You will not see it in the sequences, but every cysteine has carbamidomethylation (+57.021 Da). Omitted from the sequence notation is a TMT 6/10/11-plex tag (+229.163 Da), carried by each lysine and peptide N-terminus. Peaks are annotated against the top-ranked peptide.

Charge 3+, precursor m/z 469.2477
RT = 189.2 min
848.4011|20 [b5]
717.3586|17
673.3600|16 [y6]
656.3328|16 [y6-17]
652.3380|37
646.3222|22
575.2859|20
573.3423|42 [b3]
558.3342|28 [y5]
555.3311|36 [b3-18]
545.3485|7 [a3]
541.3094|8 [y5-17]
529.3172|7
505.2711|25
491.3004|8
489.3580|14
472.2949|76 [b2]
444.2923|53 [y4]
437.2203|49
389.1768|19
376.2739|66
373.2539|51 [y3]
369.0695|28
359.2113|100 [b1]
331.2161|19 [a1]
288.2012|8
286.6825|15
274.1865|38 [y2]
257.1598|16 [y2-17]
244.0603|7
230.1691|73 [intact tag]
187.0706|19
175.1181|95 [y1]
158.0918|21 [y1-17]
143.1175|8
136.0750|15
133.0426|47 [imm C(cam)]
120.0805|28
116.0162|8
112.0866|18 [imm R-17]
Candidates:
#1 ELTCDNAVVR, very strong, 99%
Modified residues: only the fixed ones; Intensity explained: 65%; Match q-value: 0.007; Protein's organism: Chlamydomonas reinhardtii; Neutral mass: 1404.721 Da

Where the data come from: Organism: Chlamydomonas reinhardtii. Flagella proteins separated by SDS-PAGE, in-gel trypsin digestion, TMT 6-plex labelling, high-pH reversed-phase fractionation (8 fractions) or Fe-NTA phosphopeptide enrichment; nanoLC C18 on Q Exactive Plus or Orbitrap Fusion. Recorded for this sample: method: TMT 6-plex, Q Exactive Plus. The protein sample was treated with trypsin for digestion. Which fragmentation method? HCD.